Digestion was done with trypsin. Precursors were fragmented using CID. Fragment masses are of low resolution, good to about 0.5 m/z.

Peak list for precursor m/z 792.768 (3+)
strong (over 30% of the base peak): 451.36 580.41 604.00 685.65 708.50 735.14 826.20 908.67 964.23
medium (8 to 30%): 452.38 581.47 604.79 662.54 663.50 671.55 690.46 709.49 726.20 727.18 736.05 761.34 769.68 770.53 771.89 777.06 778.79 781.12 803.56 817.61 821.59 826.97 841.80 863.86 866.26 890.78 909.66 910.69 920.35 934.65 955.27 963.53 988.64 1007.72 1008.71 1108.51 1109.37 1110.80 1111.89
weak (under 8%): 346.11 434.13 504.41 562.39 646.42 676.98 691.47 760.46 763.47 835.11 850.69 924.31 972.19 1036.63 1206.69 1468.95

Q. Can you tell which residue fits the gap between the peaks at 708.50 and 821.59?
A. A gap of 113.09 fits leucine or isoleucine (L/I), residue mass 113.08.

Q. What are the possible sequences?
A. (+304.21)-AAQDLMTNGYVSLQEK(+304.21)
Estimated confidence: secure, 99%

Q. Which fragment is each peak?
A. y1 (451.36); y1 M+1 (452.38); y6(2+) (504.41); y2-18 (562.39); y2 (580.41); y2 M+1 (581.47); b9(2+) (604.00); y9-18(2+) or a4 (662.54); y9(2+) (671.55); b10(2+) (685.65); b4 (690.46); y3 (708.50); y3 M+1 (709.49); b11-18(2+) (726.20); b11(2+) (735.14); b12-18(2+) (769.68); b12(2+) or y11-18(2+) (778.79); b5 (803.56); y4 (821.59); b13-18(2+) (826.20); y5 (908.67); y5 M+1 (909.66); b6 (934.65); b15(2+) (963.53); y6 (1007.72); y6 M+1 (1008.71); b9 (1206.69); b11 (1468.95)

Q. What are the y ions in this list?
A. y1, y2, y3, y4, y5, y6 and y9.